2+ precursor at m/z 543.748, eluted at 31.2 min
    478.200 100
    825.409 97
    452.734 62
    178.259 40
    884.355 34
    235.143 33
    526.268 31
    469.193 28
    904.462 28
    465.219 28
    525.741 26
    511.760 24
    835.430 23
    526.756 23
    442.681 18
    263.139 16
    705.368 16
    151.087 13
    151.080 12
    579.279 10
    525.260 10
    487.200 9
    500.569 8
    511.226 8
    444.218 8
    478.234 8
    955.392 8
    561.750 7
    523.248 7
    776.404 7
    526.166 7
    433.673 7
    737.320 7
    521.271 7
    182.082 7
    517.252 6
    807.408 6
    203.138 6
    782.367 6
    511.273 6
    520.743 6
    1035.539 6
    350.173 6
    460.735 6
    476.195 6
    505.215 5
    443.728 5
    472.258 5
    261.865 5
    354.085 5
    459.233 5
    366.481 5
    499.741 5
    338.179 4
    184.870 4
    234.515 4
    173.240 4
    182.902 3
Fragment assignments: [(203.138, "y2"), (350.173, "y3"), (478.234, "y5"), (579.279, "y6"), (737.320, "b8"), (884.355, "b9"), (442.681, "b9^2"), (955.392, "b10"), (478.200, "b10^2"), (433.673, "b9-18^2"), (469.193, "b10-18^2")]
Candidate peptides:
#1 HPDSATGAM[+15.9949]AL (99%)
Modifications: oxidation on M9
Share of listed intensity explained: 26%
Species: Homo sapiens
Observed mass: 1085.481 Da

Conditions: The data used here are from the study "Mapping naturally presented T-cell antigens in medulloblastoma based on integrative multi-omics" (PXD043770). The sample comes from Homo sapiens. Sample conditions: material: brain tumor tissue; clinical group: medulloblastoma; extract: HLA class I immunoprecipitation (W6/32). Take into account that no protease digestion was applied to these peptides. Acquisition: CID on Orbitrap Fusion Lumos.